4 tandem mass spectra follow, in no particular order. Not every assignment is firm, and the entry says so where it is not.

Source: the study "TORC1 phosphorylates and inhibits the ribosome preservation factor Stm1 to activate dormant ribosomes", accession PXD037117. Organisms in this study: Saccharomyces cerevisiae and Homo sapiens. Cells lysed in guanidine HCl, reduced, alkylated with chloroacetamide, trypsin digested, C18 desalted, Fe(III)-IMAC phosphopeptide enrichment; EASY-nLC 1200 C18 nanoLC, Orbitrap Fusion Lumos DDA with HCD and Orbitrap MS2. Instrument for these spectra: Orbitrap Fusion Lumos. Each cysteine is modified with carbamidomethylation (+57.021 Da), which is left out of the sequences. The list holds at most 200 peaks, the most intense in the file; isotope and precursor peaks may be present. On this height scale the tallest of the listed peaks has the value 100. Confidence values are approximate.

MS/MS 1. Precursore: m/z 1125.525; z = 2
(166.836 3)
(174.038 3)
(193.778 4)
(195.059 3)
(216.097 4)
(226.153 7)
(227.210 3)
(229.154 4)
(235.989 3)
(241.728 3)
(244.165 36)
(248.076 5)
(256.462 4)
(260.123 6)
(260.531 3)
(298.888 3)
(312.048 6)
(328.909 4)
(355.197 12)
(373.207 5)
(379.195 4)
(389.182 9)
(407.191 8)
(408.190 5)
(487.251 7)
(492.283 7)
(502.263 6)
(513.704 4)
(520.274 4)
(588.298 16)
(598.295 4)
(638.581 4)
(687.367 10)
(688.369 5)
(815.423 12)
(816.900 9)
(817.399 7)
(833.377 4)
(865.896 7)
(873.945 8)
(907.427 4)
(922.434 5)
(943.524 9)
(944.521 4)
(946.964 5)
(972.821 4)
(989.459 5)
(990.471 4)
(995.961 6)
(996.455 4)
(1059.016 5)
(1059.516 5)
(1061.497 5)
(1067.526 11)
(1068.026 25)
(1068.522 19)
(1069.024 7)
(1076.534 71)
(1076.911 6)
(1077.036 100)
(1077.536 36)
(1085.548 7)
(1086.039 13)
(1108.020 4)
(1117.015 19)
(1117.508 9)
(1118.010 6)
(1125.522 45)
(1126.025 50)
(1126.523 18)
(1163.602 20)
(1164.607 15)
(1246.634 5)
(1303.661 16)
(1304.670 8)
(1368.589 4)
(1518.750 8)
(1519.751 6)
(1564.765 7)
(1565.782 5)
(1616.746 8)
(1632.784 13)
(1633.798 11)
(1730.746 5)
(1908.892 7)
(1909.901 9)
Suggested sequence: TGTFINSQGT(ph)GYKQVTNEPK [high] or TGTFINS(ph)QGTGYKQVTNEPK [very low]
The site of the modification is ambiguous.
Cleavages seen: 12 of 19
Order not shown by the fragments: T1-T3, S7-T10, G11-Y12, P19-K20
Explained peaks for the first candidate: {"244.165": "y2", "373.207": "y3", "487.251": "y4", "588.298": "y5", "687.367": "y6", "815.423": "y7", "943.524": "y8", "1163.602": "y10", "1616.746": "y14", "1730.746": "y15", "865.896": "y15 2+", "922.434": "y16 2+", "995.961": "y17 2+", "260.123": "b3", "407.191": "b4", "520.274": "b5", "226.153": "y2-H2O", "355.197": "y3-H2O", "1246.634": "y11-H3PO4", "1303.661": "y12-H3PO4", "1518.750": "y14-H3PO4", "1632.784": "y15-H3PO4", "816.900": "y15-H3PO4 2+", "946.964": "y17-H3PO4 2+", "389.182": "b4-H2O", "502.263": "b5-H2O", "989.459": "b10-H3PO4", "1564.765": "b15-H3PO4", "1908.892": "b18-H3PO4", "379.195": "a4", "492.283": "a5", "1076.534": "p-H3PO4 2+", "1117.015": "p-NH3 2+", "1125.522": "p 2+", "216.097": "int(SQ)", "688.369": "y6 13C", "817.399": "y15-H3PO4 2+ 13C", "944.521": "y8 13C", "990.471": "b10-H3PO4 13C", "996.455": "y17 2+ 13C", "1077.036": "p-H3PO4 2+ 13C", "1077.536": "p-H3PO4 2+ 13C2", "1117.508": "p-NH3 2+ 13C", "1118.010": "p-NH3 2+ 13C2", "1126.025": "p 2+ 13C", "1126.523": "p 2+ 13C2", "1164.607": "y10 13C", "1304.670": "y12-H3PO4 13C", "1519.751": "y14-H3PO4 13C", "1565.782": "b15-H3PO4 13C", "1633.798": "y15-H3PO4 13C", "1909.901": "b18-H3PO4 13C"}

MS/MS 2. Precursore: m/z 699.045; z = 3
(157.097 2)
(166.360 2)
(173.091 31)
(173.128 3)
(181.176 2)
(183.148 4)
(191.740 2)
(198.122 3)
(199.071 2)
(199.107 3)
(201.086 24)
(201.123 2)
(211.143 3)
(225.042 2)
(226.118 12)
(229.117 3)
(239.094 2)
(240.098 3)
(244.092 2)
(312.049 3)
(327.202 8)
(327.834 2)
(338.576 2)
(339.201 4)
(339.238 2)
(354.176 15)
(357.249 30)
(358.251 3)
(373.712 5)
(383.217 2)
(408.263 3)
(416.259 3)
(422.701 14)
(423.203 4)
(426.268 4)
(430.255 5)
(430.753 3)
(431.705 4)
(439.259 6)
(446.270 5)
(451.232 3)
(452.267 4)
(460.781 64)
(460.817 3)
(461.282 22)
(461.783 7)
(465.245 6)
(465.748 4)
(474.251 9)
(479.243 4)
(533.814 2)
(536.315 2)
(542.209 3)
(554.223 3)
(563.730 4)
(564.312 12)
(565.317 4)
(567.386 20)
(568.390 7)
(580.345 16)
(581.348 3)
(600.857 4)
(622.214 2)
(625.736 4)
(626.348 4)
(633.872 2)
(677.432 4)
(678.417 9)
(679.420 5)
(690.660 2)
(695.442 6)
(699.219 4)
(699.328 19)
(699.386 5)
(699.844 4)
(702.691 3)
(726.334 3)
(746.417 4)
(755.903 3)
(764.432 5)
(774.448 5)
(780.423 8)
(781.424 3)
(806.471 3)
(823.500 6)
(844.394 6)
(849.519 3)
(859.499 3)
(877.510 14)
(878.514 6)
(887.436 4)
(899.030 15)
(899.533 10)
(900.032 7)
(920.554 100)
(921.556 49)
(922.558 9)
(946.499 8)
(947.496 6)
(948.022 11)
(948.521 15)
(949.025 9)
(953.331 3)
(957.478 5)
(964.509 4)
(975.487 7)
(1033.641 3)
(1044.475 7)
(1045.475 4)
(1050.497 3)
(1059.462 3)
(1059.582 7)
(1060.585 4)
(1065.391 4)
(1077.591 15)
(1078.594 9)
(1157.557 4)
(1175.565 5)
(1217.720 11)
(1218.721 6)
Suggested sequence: AEPTKVAT(ph)PSIPQQPIPLK [very high]
Cleavages seen: 9 of 18
Order not shown by the fragments: A1-E2, P3-V6, A7-T8, P9-S10, P15-I16, P17-K19
Explained peaks: {"357.249": "y3", "567.386": "y5", "695.442": "y6", "823.500": "y7", "920.554": "y8", "460.781": "y8 2+", "1033.641": "y9", "1217.720": "y11", "948.022": "y17 2+", "201.086": "b2", "626.348": "b6", "1175.565": "b11", "339.238": "y3-H2O", "678.417": "y6-NH3", "806.471": "y7-NH3", "452.267": "y8-NH3 2+", "600.857": "y11-NH3 2+", "899.030": "y17-H3PO4 2+", "780.423": "b8-H3PO4", "964.509": "b10-H3PO4", "1044.475": "b10-H2O", "1077.591": "b11-H3PO4", "1157.557": "b11-H2O", "173.091": "a2", "173.128": "int(SI-CO)", "183.148": "int(IP-CO)", "198.122": "int(PQ-CO)", "199.107": "int(PT)", "201.123": "int(SI)", "211.143": "int(IP)", "226.118": "int(PQ)", "327.202": "int(PTK)", "339.201": "int(IPQ)", "354.176": "int(PQQ)", "426.268": "int(PTKV)", "451.232": "int(PQQP)", "564.312": "int(PQQPI)", "358.251": "y3 13C", "461.282": "y8 2+ 13C", "461.783": "y8 2+ 13C2", "565.317": "int(PQQPI) 13C", "568.390": "y5 13C", "679.420": "y6-NH3 13C", "781.424": "b8-H3PO4 13C", "899.533": "y17-H3PO4 2+ 13C", "900.032": "y17-H3PO4 2+ 13C2", "921.556": "y8 13C", "922.558": "y8 13C2", "948.521": "y17 2+ 13C", "949.025": "y17 2+ 13C2", "1045.475": "b10-H2O 13C", "1078.594": "b11-H3PO4 13C", "1218.721": "y11 13C"}

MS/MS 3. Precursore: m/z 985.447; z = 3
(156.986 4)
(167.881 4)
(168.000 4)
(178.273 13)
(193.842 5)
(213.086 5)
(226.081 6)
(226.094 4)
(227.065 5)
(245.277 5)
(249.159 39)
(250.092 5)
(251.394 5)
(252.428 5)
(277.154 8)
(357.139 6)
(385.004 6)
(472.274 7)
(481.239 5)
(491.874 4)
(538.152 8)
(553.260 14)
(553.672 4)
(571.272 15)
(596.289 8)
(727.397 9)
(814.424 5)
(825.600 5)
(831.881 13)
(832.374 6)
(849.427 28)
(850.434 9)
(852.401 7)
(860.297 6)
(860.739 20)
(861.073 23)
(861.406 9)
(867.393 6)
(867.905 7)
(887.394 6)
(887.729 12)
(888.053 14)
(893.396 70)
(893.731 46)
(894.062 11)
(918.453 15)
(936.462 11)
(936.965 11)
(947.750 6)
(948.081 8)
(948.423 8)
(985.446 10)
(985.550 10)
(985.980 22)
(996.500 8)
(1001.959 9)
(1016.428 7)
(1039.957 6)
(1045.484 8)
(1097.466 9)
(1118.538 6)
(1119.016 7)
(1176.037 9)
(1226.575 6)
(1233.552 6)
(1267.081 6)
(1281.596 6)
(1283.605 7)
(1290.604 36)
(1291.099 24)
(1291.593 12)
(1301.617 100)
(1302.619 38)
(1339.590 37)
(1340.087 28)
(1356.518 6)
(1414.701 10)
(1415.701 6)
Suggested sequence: unassigned

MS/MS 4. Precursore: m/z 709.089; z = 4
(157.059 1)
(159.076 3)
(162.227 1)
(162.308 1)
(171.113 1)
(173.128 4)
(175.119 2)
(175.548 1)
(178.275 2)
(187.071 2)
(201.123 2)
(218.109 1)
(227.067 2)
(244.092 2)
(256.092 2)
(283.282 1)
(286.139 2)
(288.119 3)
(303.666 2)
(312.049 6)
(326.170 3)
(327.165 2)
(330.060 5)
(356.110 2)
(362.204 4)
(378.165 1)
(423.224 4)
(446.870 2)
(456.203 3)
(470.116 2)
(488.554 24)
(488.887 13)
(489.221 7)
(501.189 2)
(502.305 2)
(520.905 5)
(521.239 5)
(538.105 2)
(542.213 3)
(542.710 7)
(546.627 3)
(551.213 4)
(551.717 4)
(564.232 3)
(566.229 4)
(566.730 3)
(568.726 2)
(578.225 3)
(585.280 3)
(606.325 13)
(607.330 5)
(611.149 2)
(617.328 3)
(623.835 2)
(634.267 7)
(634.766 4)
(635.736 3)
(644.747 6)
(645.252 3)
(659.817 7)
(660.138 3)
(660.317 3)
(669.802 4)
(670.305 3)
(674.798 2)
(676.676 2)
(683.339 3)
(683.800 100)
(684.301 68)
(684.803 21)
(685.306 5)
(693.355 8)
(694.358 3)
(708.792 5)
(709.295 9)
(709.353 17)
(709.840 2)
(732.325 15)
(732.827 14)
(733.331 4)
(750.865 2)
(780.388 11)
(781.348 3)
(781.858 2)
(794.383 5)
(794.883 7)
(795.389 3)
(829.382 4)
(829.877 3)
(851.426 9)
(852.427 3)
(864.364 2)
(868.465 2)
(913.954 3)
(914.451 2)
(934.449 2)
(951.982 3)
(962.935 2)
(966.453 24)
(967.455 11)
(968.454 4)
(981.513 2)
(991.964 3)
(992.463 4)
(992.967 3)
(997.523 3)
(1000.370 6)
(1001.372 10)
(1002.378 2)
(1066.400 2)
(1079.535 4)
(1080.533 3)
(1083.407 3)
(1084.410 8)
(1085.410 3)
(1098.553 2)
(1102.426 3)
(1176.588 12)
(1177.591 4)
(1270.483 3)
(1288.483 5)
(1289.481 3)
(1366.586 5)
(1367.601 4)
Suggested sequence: FNTYRRS(ph)FDVPPPPIDASSPFSQK [moderate] or FNT(ph)YRRSFDVPPPPIDASSPFSQK [very low] or FNTY(ph)RRSFDVPPPPIDASSPFSQK [very low]
The site of the modification is ambiguous.
Explained peaks for the first candidate: {"362.204": "y3", "606.325": "y5", "303.666": "y5 2+", "693.355": "y6", "780.388": "y7", "851.426": "y8", "966.453": "y9", "1079.535": "y10", "1176.588": "y11", "634.267": "b9 2+", "1366.586": "b10", "683.800": "b10 2+", "456.203": "b10 3+", "732.325": "b11 2+", "488.554": "b11 3+", "520.905": "b12 3+", "829.382": "b13 2+", "934.449": "b15 2+", "991.964": "b16 2+", "585.280": "b9-H3PO4 2+", "674.798": "b10-H2O 2+", "683.339": "b11-H3PO4 2+", "159.076": "int(AS)", "187.071": "int(DA)", "326.170": "int(PID)", "423.224": "int(PPID)", "502.305": "int(PPPPI)", "617.328": "int(PPPPID)", "488.887": "b11 3+ 13C", "489.221": "b11 3+ 13C2", "521.239": "b12 3+ 13C", "607.330": "y5 13C", "634.766": "b9 2+ 13C", "684.301": "b10 2+ 13C", "684.803": "b10 2+ 13C2", "685.306": "b10 2+ 13C3", "694.358": "y6 13C", "732.827": "b11 2+ 13C", "733.331": "b11 2+ 13C2", "829.877": "b13 2+ 13C", "852.427": "y8 13C", "967.455": "y9 13C", "968.454": "y9 13C2", "992.463": "b16 2+ 13C", "992.967": "b16 2+ 13C2", "1080.533": "y10 13C", "1177.591": "y11 13C", "1367.601": "b10 13C"}